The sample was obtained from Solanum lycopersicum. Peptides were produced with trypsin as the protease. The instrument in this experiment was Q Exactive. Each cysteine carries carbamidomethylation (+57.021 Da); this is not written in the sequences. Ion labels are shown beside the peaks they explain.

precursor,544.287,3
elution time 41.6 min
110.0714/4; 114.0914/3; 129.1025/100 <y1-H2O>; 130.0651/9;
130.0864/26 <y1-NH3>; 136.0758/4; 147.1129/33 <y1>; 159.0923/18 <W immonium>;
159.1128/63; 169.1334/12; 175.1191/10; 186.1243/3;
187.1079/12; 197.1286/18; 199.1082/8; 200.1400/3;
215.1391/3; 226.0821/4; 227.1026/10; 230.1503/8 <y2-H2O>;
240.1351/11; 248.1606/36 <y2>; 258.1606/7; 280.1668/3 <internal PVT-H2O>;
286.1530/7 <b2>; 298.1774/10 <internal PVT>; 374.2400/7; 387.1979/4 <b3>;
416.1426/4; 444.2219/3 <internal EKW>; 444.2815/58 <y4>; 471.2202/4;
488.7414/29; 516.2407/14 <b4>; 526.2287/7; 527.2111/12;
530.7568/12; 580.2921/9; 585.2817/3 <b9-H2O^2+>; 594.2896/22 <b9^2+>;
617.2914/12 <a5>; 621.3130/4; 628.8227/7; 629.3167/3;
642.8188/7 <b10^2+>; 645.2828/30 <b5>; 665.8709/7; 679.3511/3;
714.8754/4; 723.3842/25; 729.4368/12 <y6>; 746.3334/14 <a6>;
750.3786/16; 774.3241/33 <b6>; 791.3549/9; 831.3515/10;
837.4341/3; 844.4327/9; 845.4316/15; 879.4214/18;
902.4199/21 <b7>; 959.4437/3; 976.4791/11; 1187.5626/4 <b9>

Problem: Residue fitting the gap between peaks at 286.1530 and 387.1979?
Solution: Gap of 101.0449 observed, consistent with residue mass 101.0477 for threonine (T).

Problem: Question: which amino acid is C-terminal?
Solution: Lysine, written K.

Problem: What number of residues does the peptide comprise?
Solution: Its length is 13 residues.

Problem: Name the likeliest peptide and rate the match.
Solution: RETEEEKWVPVTK, high

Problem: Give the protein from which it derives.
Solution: Small ribosomal subunit protein uS5 (LOC101254082, A0A3Q7G5P1), residues 38 to 50; number of other genes with the same peptide: 1.

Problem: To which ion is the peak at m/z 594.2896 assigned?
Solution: m/z 594.2896 is assigned as b9^2+, that is, the first 9 residues (RETEEEKWV), charge 2+.